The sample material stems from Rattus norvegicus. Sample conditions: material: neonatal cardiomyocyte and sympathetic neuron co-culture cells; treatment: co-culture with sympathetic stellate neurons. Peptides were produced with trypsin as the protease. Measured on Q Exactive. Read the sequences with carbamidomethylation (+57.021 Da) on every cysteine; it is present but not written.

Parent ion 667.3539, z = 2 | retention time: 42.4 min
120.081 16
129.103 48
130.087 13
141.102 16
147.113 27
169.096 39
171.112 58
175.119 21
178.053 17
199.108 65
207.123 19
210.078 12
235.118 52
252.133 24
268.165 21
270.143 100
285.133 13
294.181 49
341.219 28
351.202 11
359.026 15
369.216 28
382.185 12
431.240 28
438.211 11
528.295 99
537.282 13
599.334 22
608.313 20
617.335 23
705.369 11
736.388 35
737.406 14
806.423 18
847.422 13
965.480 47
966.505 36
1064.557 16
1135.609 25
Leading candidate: TPAVTQHAPHFK (0.99)
Precursor error: -0.5 ppm
Matched intensity: 85%
Backbone bonds with an ion: 9 of 11
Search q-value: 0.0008
Protein: Thioredoxin-dependent peroxide reductase, mitochondrial (Prdx3, Q9Z0V6)
Residues: 63-74
Species: Rattus norvegicus
Neutral mass: 1332.693 Da
Residues whose order the peaks leave open: T1-P2, T5-Q6
Annotated peaks:
147.113 y1 +K
294.181 y2 +F
431.240 y3 +H
528.295 y4 +P
599.334 y5 +A
736.388 y6 +H
965.480 y8 +TQ
1064.557 y9 +V
1135.609 y10 +A
199.108 b2 +TP
270.143 b3 +A
369.216 b4 +V
806.423 b8
129.103 y1-H2O
130.087 y1-NH3
847.422 y7-NH3
608.313 y11-NH3++
252.133 b3-H2O
351.202 b4-H2O
171.112 a2
341.219 a4
141.102 internal-PA-CO
169.096 internal-PA
207.123 internal-PH-CO
235.118 internal-PH
268.165 internal-PAV
382.185 internal-PHF
438.211 internal-TQHA
120.081 imm F